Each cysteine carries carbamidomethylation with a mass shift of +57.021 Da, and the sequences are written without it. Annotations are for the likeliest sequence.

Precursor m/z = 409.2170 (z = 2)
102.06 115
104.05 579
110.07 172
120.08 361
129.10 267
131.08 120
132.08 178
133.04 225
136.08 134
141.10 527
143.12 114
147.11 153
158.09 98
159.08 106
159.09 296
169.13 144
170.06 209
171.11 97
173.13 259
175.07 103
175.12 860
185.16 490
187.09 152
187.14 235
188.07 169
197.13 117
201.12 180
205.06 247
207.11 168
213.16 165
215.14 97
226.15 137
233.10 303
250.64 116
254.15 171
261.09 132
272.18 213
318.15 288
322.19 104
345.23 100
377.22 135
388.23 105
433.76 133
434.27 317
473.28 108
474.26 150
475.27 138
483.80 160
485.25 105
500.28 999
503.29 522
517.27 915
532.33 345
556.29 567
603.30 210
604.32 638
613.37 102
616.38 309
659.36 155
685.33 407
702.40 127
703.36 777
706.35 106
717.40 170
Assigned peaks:
* 175.12 = y1 +R
* 500.28 = y4 +PID
* 250.64 = y4^2+
* 613.37 = y5 +L
* 205.06 = b2 +M[Oxidation]G
* 318.15 = b3 +L
* 158.09 = y1-NH3
* 254.15 = b3-CH4SO
* 377.22 = p-CH4SO^2+
* 104.05 = Imm-M
Call: M[Oxidation]GLPIDR
Chance of being right: 55%
Runners-up: M[Oxidation]GLPLDR (prob. 25%); other (prob. 20%)
I/L variants: identical fragment masses.
Precursor neutral mass: 816.419 Da

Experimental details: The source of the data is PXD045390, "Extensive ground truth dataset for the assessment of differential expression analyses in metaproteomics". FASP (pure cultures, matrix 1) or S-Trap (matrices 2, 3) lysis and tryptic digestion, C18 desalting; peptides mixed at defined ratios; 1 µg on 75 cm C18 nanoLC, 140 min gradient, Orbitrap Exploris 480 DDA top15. For digestion, trypsin was used. Acquisition details: instrument Orbitrap Exploris 480, fragmentation HCD.